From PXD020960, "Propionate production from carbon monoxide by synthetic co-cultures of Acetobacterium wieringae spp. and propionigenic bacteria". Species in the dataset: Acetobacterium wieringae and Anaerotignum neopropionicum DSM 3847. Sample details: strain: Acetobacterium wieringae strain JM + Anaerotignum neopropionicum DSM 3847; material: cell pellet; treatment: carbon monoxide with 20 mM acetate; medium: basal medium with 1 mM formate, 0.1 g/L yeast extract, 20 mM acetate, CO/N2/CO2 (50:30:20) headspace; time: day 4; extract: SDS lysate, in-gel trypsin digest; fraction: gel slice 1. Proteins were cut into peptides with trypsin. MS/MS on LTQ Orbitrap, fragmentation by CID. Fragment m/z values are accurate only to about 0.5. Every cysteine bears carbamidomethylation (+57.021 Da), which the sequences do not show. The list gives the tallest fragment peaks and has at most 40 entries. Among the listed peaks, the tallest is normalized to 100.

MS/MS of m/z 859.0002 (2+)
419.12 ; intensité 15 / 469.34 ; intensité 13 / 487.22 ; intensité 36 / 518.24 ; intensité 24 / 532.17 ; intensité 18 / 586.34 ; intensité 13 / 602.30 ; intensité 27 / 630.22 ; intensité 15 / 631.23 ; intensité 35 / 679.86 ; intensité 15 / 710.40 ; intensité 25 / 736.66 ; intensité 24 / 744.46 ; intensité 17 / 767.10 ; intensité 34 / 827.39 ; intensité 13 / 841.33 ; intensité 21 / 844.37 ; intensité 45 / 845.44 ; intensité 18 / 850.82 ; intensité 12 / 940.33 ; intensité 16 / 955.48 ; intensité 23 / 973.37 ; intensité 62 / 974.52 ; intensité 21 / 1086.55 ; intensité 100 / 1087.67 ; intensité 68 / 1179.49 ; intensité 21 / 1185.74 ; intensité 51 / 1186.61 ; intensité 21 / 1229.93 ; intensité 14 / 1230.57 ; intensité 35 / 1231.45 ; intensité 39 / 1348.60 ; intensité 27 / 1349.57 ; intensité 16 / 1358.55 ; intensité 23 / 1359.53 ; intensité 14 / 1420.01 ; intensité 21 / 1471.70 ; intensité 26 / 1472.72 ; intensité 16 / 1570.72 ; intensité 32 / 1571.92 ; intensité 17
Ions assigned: 487.22 (y4); 602.30 (y5 +D); 844.37 (y7 +NK); 973.37 (y8 +E); 1086.55 (y9 +L); 1185.74 (y10 +V); 1348.60 (y11 +Y); 710.40 (y12(2+) +A); 767.10 (y13(2+) +I); 532.17 (b5); 631.23 (b6 +V); 744.46 (b7 +L); 1230.57 (b11); 1358.55 (b12 +Q); 679.86 (b12(2+)); 1471.70 (b13 +L); 1570.72 (b14 +V); 827.39 (y7-NH3); 955.48 (y8-H2O); 845.44 (y7 iso1); 974.52 (y8 iso1); 1087.67 (y9 iso1); 1186.61 (y10 iso1); 1349.57 (y11 iso1); 1359.53 (b12 iso1); 1472.72 (b13 iso1)
ID: ALIAYVLENKDQLVK (prob. 99%)
Modified residues: none; Explained intensity: 75%; Bonds covered: 12 of 14; Protein: Pyruvate:ferredoxin oxidoreductase (nifJ_3, A0A136WEC6); Residues: 946-960; Organism: Anaerotignum neopropionicum; Observed mass: 1715.986 Da; Residues whose order the peaks leave open: A1-L2, N9-K10